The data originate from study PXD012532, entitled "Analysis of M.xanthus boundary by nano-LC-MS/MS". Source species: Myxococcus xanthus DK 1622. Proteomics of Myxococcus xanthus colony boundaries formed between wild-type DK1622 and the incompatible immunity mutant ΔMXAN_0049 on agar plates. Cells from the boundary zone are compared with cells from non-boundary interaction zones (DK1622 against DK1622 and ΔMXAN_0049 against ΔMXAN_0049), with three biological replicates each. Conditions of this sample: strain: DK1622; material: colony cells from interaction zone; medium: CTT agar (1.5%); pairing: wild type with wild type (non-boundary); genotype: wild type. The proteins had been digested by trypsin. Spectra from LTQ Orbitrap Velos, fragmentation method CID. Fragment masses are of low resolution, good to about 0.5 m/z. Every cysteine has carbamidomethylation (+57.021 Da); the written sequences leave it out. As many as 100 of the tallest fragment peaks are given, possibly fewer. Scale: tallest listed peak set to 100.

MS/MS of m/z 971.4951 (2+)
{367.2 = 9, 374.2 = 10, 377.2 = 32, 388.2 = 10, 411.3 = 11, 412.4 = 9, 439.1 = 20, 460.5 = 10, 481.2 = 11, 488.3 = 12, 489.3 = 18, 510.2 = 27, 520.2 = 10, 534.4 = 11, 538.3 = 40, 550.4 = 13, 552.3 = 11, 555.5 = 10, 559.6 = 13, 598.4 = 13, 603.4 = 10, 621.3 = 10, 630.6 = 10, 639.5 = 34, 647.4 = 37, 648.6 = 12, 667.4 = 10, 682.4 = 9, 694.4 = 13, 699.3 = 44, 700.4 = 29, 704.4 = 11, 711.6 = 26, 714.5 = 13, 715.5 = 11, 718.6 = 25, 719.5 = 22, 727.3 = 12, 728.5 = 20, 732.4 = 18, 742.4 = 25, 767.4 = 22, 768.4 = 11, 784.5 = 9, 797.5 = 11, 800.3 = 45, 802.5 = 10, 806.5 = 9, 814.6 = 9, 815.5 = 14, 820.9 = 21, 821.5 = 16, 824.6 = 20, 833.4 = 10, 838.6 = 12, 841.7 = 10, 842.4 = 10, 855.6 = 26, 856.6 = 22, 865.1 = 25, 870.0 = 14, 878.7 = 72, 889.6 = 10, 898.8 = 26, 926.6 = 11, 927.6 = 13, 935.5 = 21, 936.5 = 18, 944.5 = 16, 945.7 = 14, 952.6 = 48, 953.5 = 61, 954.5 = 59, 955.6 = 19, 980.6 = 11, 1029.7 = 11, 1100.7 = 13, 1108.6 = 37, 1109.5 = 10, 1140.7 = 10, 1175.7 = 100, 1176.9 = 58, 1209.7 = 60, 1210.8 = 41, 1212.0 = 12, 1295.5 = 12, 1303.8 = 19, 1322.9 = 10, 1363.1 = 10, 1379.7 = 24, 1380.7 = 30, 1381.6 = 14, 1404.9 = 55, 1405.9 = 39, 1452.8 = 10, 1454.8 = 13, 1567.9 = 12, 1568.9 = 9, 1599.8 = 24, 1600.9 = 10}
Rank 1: ADDHVTKPFESQVLLDK
Chance of being right: 0.99
Mods: none | Elemental formula: C86H136N22O29 | Theoretical neutral mass: 1940.9844 Da | Share of listed intensity explained: 30% | Bond coverage: 8 of 16 | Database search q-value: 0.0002 | Protein's organism: Myxococcus xanthus
Labelled peaks:
mz,ion
488.3,y4
802.5,y7 +SQV
1175.7,y10 +PFE
1303.8,y11 +K
1404.9,y12 +T
878.7,y15^2+ +DHV
439.1,b4
538.3,b5 +V
639.5,b6 +T
767.4,b7 +K
1140.7,b10 +PFE
1454.8,b13 +SQV
1567.9,b14 +L
520.2,b5-H2O
621.3,b6-H2O
1209.7,b11-H2O
411.3,a4
768.4,b7 iso1
1210.8,b11-H2O iso1
1405.9,y12 iso1
1568.9,b14 iso1